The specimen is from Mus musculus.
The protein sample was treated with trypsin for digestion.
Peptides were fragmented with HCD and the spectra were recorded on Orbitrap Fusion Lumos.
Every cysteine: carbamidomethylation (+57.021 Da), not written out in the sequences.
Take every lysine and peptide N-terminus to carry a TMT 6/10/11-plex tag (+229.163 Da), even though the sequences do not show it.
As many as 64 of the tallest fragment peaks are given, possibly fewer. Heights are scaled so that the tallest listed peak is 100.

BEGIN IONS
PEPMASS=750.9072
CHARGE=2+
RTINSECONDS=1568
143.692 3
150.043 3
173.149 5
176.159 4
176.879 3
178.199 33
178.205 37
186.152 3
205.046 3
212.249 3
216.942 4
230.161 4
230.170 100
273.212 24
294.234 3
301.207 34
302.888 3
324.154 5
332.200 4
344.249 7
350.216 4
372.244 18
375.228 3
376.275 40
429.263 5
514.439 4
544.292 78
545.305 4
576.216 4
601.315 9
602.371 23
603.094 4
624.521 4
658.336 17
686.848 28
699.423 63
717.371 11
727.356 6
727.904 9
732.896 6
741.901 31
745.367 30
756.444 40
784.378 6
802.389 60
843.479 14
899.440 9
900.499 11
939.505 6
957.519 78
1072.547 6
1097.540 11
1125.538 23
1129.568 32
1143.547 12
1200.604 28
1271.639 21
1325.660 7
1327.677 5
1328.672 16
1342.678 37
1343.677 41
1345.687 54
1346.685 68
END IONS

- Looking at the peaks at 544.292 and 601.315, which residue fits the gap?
  For a gap of 57.023, the match is glycine (G), with residue mass 57.021.

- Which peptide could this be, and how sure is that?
  1. AAGDGGSGPPEK (99%)

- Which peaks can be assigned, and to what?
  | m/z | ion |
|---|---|
| 230.170 | whole tag |
| 273.212 | a1 |
| 301.207 | b1 |
| 324.154 | PPE internal |
| 344.249 | a2 |
| 372.244 | b2 |
| 376.275 | y1 |
| 429.263 | b3 |
| 544.292 | b4 |
| 601.315 | b5 |
| 602.371 | y3 |
| 658.336 | b6 |
| 699.423 | y4 |
| 717.371 | a7 |
| 727.356 | b7-H2O |
| 741.901 | prec-H2O(2+) |
| 745.367 | b7 |
| 756.444 | y5 |
| 784.378 | b8-H2O |
| 802.389 | b8 |
| 843.479 | y6 |
| 899.440 | b9 |
| 900.499 | y7 |
| 939.505 | y8-H2O |
| 957.519 | y8 |
| 1072.547 | y9 |
| 1097.540 | a11 |
| 1125.538 | b11 |
| 1129.568 | y10 |
| 1200.604 | y11 |

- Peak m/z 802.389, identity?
  Identity of m/z 802.389: b8 - the first 8 residues (AAGDGGSG), charge 1+.